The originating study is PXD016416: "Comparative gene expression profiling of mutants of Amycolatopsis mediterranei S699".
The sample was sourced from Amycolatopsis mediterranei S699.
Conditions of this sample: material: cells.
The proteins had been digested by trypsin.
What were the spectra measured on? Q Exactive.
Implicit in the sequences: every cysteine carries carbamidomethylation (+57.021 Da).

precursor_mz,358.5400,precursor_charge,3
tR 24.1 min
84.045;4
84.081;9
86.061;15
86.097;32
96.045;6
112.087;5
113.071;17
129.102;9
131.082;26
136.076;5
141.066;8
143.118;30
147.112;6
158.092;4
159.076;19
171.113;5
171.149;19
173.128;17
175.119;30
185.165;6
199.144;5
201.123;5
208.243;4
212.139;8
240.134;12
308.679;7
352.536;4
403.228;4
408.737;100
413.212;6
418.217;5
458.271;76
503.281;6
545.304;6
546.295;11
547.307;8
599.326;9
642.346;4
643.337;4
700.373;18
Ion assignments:
* 175.119 = y1
* 403.228 = y3
* 308.679 = y5^2
* 408.737 = y7^2
* 458.271 = y8^2
* 159.076 = b2
* 158.092 = y1-NH3
* 599.326 = y5-NH3
* 700.373 = y6-NH3
* 141.066 = b2-H2O
* 240.134 = b3-H2O
* 131.082 = a2
* 352.536 = precursor-H2O^3
* 171.149 = int VV-CO
* 173.128 = int TV-CO
* 199.144 = int VV
* 201.123 = int TV
* 84.045 = immonium E-H2O
* 112.087 = immonium R-NH3
Leading candidate: GTVVTGRVER (high)
Modified residues: none; Molecular formula: C44H80N16O15; Monoisotopic mass: 1072.5989 Da; Precursor error: -0.7 ppm; Explained intensity: 65%; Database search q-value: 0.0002; Species: Amycolatopsis mediterranei; Neutral mass: 1072.598 Da